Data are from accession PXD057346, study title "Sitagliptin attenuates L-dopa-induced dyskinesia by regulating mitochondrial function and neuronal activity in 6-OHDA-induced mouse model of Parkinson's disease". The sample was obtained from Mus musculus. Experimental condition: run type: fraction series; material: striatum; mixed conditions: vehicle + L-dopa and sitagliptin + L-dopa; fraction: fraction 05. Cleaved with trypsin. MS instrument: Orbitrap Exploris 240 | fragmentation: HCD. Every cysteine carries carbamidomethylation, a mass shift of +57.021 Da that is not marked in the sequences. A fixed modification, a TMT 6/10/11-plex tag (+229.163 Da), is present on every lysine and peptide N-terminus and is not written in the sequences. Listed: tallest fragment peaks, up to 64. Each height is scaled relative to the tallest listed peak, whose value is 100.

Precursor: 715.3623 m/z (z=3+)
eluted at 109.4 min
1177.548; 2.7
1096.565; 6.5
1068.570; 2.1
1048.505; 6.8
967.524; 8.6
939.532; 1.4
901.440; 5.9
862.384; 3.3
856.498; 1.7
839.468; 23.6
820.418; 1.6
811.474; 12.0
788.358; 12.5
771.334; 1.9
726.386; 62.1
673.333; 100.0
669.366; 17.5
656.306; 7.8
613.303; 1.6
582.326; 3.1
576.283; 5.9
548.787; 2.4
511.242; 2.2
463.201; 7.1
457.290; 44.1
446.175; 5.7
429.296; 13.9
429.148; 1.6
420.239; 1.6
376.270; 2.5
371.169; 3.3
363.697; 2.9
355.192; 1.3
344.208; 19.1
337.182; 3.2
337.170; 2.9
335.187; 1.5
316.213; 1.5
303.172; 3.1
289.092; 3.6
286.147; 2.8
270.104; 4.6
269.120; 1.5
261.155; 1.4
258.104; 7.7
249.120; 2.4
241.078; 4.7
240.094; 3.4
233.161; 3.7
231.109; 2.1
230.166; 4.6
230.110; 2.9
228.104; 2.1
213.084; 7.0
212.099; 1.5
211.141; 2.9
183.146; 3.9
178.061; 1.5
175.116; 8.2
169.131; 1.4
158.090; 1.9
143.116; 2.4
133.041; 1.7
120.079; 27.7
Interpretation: NIPN(+0.98)GLQEFLDPLCQR (98%)
Elemental formula: C91[13C]4H151N24[15N]O29S
Theoretical neutral mass: 2143.0935 Da
Mass error: -13.2 ppm
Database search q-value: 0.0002
From protein: Afadin (Afdn, Q9QZQ1)
Location: 947-962
Species: Mus musculus
Precursor neutral mass: 2143.065 Da
Ion assignments: 175.12 y1 +R | 303.17 y2 +Q | 463.20 y3 +C | 576.28 y4 +L | 673.33 y5 +P | 337.17 y5 2+ | 788.36 y6 +D | 901.44 y7 +L | 1048.51 y8 +F | 1177.55 y9 +E | 344.21 b1 +N | 457.29 b2 +I | 669.37 b4 +PN(+0.98) | 726.39 b5 +G | 839.47 b6 +L | 967.52 b7 +Q | 1096.57 b8 +E | 158.09 y1-NH3 | 286.15 y2-NH3 | 446.18 y3-NH3 | 656.31 y5-NH3 | 771.33 y6-NH3 | 316.21 a1 | 429.30 a2 | 811.47 a6 | 939.53 a7 | 1068.57 a8 | 183.15 internal IP-CO | 211.14 internal IP | 213.08 internal PN(+0.98) | 230.11 internal QE-CO | 233.16 internal FL-CO | 240.09 internal QE-H2O | 258.10 internal QE | 261.16 internal FL | 270.10 internal PN(+0.98)G | 289.09 internal CQ | 371.17 internal PLC | 511.24 internal PN(+0.98)GLQ | 120.08 F immonium | 133.04 C(cam) immonium | 230.17 tag ion